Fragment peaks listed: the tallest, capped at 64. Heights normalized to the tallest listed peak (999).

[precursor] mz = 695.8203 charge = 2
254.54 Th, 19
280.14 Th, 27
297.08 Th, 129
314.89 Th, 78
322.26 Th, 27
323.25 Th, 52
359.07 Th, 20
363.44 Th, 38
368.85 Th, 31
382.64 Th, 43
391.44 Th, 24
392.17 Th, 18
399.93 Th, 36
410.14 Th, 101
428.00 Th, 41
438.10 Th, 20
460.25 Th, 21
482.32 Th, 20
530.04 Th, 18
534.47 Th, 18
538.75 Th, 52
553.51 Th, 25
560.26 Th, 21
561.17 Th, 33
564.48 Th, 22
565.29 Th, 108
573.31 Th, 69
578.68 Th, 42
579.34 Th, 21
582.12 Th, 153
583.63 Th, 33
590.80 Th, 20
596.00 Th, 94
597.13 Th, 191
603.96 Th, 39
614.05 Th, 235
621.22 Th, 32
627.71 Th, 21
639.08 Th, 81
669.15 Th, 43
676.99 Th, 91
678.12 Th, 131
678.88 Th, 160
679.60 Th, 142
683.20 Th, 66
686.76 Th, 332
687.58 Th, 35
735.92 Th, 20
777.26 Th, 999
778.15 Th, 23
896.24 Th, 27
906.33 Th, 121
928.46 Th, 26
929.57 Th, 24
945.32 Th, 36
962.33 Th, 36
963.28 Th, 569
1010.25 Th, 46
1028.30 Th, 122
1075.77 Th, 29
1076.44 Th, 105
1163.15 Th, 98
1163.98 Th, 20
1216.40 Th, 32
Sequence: LNSIGEPDSDGMR
Confidence: confident
Mods: none | Molecular formula: C55H91N17O23S | Theoretical neutral mass: 1389.6194 Da | Mass error: +4.7 ppm | Explained intensity: 69% | Protein: Pyruvate carboxylase (C8U37_10548, A0A2T5IMW3) | Taxon: Trichococcus patagoniensis | Observed mass: 1389.626 Da | Order not fixed by the main ion series: P7-D8, S9-D10, G11-M12
Peak annotations:
565.29: y5
777.26: y7
906.33: y8
963.28: y9
1076.44: y10
538.75: y10++
1163.15: y11
582.12: y11++
639.08: y12++
314.89: b3
428.00: b4
614.05: b6
1028.30: b10
1216.40: b12
460.25: y4-H2O
945.32: y9-H2O
297.08: b3-H2O
410.14: b4-H2O
597.13: b6-NH3
896.24: b9-NH3
1010.25: b10-H2O
686.76: prec-H2O++
778.15: y7 isotope
1163.98: y11 isotope

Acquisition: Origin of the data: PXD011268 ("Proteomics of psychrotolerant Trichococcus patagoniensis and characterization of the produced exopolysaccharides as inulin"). The biological material was derived from Trichococcus patagoniensis. Sample details: strain: DSM 18806T; material: cells; treatment: growth at 30 °C; extract: French press lysate, in-gel tryptic digest; fraction: gel slice d. Protease for the digest: trypsin. Mass spectrometer: LTQ Orbitrap. Fragmentation method: CID. Fragments were measured at unit resolution, so match them within 0.5 m/z.